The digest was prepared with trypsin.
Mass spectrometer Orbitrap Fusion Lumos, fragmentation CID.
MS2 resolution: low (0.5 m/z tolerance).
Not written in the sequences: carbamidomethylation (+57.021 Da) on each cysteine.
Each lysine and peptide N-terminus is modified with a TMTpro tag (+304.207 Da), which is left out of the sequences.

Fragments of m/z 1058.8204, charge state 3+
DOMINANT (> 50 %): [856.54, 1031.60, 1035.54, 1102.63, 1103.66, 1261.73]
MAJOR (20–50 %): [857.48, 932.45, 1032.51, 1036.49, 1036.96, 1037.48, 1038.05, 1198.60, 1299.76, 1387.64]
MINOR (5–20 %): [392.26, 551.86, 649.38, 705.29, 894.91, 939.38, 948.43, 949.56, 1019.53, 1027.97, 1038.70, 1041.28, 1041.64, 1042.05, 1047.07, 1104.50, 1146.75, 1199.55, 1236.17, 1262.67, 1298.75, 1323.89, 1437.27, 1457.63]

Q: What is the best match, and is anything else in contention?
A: SPCPSVVAPVCGSDASTYSNECELQR
Certainty: 99%
Runners-up: none

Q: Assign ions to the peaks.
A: b1+ = 392.26; b8++ = 551.86; b3+ = 649.38; y5+ = 705.29; b15++ = 894.91; b6+ = 932.45; y7+ = 948.43; y7+ 13C = 949.56; y18-H2O++ = 1027.97; b7+ = 1031.60; b7+ 13C = 1032.51; y8+ = 1035.54; y8+ 13C = 1036.49; y18++ = 1036.96; b8+ = 1102.63; b8+ 13C = 1103.66; y9+ = 1198.60; y9+ 13C = 1199.55; b10+ = 1298.75; y10+ = 1299.76; y12+ = 1457.63

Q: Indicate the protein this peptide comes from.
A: Agrin (AGRN, O00468), residues 200 to 225.

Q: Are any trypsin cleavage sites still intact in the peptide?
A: Zero.

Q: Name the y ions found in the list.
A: y5, y7, y8, y9, y10, y12 and y18.